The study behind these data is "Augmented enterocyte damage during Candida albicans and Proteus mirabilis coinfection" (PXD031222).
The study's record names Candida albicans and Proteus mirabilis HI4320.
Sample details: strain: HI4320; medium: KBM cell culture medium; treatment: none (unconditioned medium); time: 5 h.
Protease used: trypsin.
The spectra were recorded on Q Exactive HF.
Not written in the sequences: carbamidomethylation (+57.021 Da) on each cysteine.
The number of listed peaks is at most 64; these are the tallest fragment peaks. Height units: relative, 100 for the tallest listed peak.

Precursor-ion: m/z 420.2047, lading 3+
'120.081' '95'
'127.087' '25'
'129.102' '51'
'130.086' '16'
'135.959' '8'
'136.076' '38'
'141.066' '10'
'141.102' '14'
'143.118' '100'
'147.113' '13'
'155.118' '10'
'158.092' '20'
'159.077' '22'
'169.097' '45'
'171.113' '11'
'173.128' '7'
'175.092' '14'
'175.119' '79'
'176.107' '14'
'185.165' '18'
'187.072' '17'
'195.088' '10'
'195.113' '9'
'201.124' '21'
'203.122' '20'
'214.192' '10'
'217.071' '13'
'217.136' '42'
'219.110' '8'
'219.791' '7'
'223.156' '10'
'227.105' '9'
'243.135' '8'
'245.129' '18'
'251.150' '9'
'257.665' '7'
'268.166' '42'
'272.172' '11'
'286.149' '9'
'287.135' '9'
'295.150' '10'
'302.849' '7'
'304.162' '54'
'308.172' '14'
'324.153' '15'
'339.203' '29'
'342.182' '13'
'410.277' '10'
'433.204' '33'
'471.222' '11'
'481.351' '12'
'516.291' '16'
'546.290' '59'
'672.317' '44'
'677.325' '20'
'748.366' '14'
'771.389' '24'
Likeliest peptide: KM[Oxidation]WNHLEER
Probability correct: 0.75
Lower-ranked matches: KMW[Oxidation]NHLEER (prob. 0.25)
The doubt is over which residue is modified.
Measured neutral mass: 1257.592 Da
Peaks accounted for (first sequence):
* 175.12 = y1
* 304.16 = y2
* 433.20 = y3
* 546.29 = y4
* 342.18 = y5++
* 158.09 = y1-NH3
* 286.15 = y2-H2O
* 287.14 = y2-NH3